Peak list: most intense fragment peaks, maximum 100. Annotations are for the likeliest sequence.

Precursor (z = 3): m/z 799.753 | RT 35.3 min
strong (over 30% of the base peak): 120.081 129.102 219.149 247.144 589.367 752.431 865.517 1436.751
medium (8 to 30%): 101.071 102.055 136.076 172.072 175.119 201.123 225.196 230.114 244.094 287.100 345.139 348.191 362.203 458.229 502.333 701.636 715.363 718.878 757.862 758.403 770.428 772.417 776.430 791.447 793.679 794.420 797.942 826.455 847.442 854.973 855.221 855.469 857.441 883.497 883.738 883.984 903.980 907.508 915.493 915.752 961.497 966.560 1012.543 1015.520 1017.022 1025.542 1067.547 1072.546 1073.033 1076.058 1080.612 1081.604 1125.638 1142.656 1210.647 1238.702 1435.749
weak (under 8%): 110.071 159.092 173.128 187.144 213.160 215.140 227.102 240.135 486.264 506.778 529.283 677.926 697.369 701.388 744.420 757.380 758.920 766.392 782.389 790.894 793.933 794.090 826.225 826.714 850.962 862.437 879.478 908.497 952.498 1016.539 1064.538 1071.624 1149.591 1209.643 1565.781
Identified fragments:
- 752.431: y6
- 219.149: a2
- 120.081: imm. F
- 589.367: y5
- 247.144: b2
- 1436.751: y12
- 865.517: y7
- 1076.058: y18²⁺
- 136.076: imm. Y
- 345.139: int. TQD
- 961.497: b8
- 175.119: y1
- 966.560: y8
- 230.114: int. TQ
- 847.442: y14²⁺
- 101.071: imm. Q
- 1081.604: y9
- 458.229: int. TQDI
- 102.055: imm. E
- 502.333: y4
- 1067.547: y18-NH3²⁺
- 1210.647: y10
- 244.094: int. QD
- 718.878: y12²⁺
- 348.191: b3
- 757.862: b13-H2O²⁺
- 1017.022: y17-NH3²⁺
- 903.980: y15²⁺
- 1565.781: y13
- 227.102: int. EP
- 187.144: int. TL-CO
- 215.140: int. TL
- 1149.591: y19²⁺
- 952.498: y16-H2O²⁺
Candidate sequences:
1. VFTQDIKEPEEN(+0.98)TLYSTLLR (medium)

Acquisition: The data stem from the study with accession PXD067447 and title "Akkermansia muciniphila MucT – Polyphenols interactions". Source organism: Akkermansia muciniphila ATCC BAA-835. Experimental condition: strain: MucT (ATCC BAA-835); material: cells; medium: basal medium; treatment: vehicle control; time: 21 h. The peptides come from proteins digested with trypsin. Acquisition details: instrument Orbitrap Exploris 480, fragmentation HCD.